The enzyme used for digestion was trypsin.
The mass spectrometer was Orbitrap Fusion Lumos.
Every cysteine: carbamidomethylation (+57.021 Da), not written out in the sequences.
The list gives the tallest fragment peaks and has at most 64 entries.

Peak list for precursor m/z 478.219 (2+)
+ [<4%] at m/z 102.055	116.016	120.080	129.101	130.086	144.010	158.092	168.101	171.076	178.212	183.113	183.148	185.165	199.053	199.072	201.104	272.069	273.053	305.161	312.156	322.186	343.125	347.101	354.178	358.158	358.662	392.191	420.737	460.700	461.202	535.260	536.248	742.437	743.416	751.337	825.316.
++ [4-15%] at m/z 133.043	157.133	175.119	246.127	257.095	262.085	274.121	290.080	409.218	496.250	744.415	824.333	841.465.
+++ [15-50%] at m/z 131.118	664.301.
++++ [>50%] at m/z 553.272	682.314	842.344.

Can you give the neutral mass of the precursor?
M = (m/z − 1.00728) × 2 = 954.423 Da.

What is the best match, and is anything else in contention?
LCEGSSFR [almost certain]

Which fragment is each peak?
* 102.06 = imm E
* 120.08 = imm F
* 133.04 = imm C(cam)
* 158.09 = y1-NH3
* 175.12 = y1
* 246.13 = a2
* 262.09 = int(CE-CO)
* 272.07 = int(CE-H2O)
* 274.12 = b2
* 290.08 = int(CE)
* 305.16 = y2-NH3
* 322.19 = y2
* 347.10 = int(CEG)
* 392.19 = y3-NH3
* 409.22 = y3
* 496.25 = y4
* 535.26 = y5-H2O
* 536.25 = y5-NH3
* 553.27 = y5
* 664.30 = y6-H2O
* 682.31 = y6
* 824.33 = y7-H2O
* 825.32 = y7-NH3
* 842.34 = y7

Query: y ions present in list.
y1, y2, y3, y4, y5, y6 and y7.

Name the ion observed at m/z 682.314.
m/z: 682.314 | Ion: y6 | Description: the last 6 residues (EGSSFR), charge 1+

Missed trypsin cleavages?
Count: 0.